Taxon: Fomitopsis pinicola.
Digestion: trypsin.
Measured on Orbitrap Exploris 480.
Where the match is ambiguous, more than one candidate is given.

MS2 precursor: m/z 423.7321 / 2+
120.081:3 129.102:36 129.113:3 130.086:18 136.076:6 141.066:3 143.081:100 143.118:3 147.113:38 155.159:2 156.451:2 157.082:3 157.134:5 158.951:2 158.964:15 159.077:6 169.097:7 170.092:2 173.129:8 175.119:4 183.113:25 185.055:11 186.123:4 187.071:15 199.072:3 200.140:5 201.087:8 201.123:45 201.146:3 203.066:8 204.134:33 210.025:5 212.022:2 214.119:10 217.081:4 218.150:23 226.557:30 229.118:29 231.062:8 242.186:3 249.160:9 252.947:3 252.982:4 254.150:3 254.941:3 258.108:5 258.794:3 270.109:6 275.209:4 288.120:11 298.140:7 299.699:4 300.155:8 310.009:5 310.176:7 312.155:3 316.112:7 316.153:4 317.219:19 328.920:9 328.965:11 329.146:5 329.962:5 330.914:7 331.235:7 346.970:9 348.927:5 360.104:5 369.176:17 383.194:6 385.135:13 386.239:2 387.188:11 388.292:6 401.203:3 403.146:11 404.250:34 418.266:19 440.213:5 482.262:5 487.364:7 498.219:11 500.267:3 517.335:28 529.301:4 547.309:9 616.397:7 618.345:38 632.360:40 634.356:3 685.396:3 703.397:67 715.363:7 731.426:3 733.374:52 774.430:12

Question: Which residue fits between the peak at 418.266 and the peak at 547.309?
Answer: Here the gap is 129.043, a match for glutamate (E) with its residue mass of 129.043.

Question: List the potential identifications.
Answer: LDAESIAK (very high)

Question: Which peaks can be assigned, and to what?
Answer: 147.113 -> y1; 218.150 -> y2; 331.235 -> y3; 418.266 -> y4; 547.309 -> y5; 618.345 -> y6; 733.374 -> y7; 229.118 -> b2; 300.155 -> b3; 129.102 -> y1-H2O; 130.086 -> y1-NH3; 200.140 -> y2-H2O; 529.301 -> y5-H2O; 715.363 -> y7-H2O; 498.219 -> b5-H2O; 201.123 -> a2; 270.109 -> internal AES-H2O; 288.120 -> internal AES; 316.112 -> internal DAE; 401.203 -> internal AESI; 403.146 -> internal DAES
Probable co-eluting peptide: AAADISLGK, 2+, precursor 423.24. Ions: 143.081 -> b2; 204.134 -> y2; 214.119 -> b3; 317.219 -> y3; 329.146 -> b4; 404.250 -> y4; 517.335 -> y5; 632.360 -> y6; 703.397 -> y7; 774.430 -> y8